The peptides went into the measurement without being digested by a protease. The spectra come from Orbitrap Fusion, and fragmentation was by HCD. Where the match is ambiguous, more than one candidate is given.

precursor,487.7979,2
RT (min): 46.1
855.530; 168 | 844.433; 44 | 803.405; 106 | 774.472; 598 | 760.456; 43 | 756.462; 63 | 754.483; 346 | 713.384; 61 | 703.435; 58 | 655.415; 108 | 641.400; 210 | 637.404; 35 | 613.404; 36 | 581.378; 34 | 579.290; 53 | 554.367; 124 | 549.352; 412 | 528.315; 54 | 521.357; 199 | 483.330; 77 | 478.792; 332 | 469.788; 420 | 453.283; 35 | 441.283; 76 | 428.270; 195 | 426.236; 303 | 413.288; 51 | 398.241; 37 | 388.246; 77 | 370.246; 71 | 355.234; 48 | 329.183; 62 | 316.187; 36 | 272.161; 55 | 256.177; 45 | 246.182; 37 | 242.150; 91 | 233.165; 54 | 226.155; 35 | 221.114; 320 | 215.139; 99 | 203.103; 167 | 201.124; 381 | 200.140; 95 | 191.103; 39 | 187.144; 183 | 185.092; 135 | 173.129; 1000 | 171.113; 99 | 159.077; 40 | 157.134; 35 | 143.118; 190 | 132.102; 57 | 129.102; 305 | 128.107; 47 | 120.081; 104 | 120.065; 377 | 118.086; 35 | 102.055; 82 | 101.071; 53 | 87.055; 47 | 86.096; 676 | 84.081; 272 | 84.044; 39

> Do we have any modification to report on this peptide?
No, nothing to report.

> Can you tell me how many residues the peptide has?
The peptide is 10 residues long.

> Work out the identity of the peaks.
y1 +T 120.065, y2 +T 221.114, y7 703.435, y8 +A 774.472, b2 +SI 201.124, b3 +A 272.161, b6 +KAG 528.315, b7 +I 641.400, b8 +L 754.483, b9 +T 855.530, b9++ 428.270, y1-H2O 102.055, y2-H2O 203.103, y3-H2O 316.187, y8-H2O 756.462, b5-H2O 453.283, a2 173.129, a7 613.404, parent-H2O++ 478.792, GI-CO internal 143.118, GI internal 171.113, LT-CO internal 187.144, AK internal 200.140, LT internal 215.139, AGI internal 242.150, AGIL internal 355.234, KAGI internal 370.246, immonium K-NH3 84.081, immonium L/I 86.096

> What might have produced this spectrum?
1. SIAKAGILTT [99%]

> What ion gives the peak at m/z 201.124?
The peak at m/z 201.124 is assigned to b2, which represents the first 2 residues (SI), charge 1+.

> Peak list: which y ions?
y1, y2, y7 and y8.

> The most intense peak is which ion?
For m/z 173.129, the assignment is a2: the first 2 residues (SI), charge 1+, minus CO.